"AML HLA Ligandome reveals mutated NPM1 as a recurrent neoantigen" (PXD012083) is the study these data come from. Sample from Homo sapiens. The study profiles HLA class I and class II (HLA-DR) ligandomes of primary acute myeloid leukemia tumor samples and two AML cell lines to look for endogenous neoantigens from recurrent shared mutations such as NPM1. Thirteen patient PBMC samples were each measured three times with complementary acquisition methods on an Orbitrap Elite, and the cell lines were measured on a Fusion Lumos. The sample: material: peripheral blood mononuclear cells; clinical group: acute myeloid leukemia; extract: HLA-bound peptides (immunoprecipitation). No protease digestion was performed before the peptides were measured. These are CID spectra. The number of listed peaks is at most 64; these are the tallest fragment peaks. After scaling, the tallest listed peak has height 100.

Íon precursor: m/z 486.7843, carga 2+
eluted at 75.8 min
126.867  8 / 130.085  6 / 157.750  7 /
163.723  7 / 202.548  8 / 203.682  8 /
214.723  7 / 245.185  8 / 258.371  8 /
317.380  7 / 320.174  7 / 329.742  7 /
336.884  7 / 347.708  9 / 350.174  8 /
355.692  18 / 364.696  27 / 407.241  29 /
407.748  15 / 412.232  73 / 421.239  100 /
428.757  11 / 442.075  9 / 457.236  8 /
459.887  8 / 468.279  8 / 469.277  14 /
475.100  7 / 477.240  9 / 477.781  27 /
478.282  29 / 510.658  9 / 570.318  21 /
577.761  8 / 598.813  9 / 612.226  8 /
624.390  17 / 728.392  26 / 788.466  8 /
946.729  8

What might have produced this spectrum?
YRHLGTLL
Confidence: 95%

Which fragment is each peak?
y(2) = 245.185; b(2) = 320.174; b(6)-H2O++ = 355.692; b(6)++ = 364.696; b(7)-H2O++ = 412.232; b(7)++ = 421.239; b(3) = 457.236; prec-H2O++ = 477.781; prec-NH3++ = 478.282; b(4) = 570.318; b(6) = 728.392

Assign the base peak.
The m/z 421.239 peak is b(7)++, meaning the first 7 residues (YRHLGTL), charge 2+.